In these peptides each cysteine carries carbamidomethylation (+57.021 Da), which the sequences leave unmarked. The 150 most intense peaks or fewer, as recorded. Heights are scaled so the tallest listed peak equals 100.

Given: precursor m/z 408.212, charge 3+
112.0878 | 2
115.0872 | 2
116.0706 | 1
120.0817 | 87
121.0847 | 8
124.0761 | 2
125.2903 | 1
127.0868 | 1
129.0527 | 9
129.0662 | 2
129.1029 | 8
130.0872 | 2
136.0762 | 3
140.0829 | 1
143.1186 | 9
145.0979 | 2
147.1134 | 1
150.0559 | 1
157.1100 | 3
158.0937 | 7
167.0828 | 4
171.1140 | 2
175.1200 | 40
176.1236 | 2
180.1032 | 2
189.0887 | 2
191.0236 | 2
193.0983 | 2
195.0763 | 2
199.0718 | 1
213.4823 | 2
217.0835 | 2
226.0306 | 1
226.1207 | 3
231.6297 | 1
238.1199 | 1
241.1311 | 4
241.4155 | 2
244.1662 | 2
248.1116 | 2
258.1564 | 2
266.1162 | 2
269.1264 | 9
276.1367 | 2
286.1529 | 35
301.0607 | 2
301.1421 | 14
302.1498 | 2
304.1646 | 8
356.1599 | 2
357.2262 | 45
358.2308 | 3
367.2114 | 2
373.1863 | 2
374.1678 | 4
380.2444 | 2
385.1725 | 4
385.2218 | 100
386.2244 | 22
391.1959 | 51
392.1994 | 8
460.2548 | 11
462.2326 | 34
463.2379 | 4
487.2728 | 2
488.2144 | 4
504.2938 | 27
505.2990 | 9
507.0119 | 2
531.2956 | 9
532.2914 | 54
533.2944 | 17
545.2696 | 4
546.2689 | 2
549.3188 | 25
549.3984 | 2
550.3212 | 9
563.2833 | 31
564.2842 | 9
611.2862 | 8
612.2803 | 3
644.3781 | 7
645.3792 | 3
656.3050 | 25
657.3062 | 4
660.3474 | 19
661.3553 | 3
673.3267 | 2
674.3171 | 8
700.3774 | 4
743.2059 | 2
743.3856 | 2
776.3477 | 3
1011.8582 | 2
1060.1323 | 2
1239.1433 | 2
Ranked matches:
- REVFQTASER 0.99
Modified residues: none | Chemical formula: C51H83N17O18 | Calculated mass: 1221.6102 Da | Explained intensity: 75% | Backbone bonds with an ion: 8 of 9 | Organism: Homo sapiens | Observed mass: 1221.614 Da
Explained peaks:
112.0878  immonium R-NH3
120.0817  immonium F
121.0847  immonium F 13C
157.1100  y1-H2O
158.0937  y1-NH3
175.1200  y1
176.1236  y1 13C
189.0887  SE-CO internal
199.0718  SE-H2O internal
217.0835  SE internal
258.1564  a2
269.1264  b2-NH3
276.1367  FQ internal
286.1529  b2
304.1646  y2
357.2262  a3
358.2308  a3 13C
367.2114  b3-H2O
373.1863  y3-H2O
374.1678  y3-NH3
385.2218  b3
386.2244  b3 13C
391.1959  y3
392.1994  y3 13C
462.2326  y4
463.2379  y4 13C
504.2938  a4
505.2990  a4 13C
532.2914  b4
533.2944  b4 13C
545.2696  y5-H2O
546.2689  y5-H2O 13C
563.2833  y5
564.2842  y5 13C
660.3474  b5
661.3553  b5 13C
673.3267  y6-H2O
674.3171  y6-NH3
743.3856  b6-H2O

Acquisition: Sample: Homo sapiens. The digestion used trypsin. The experiment used HCD for fragmentation.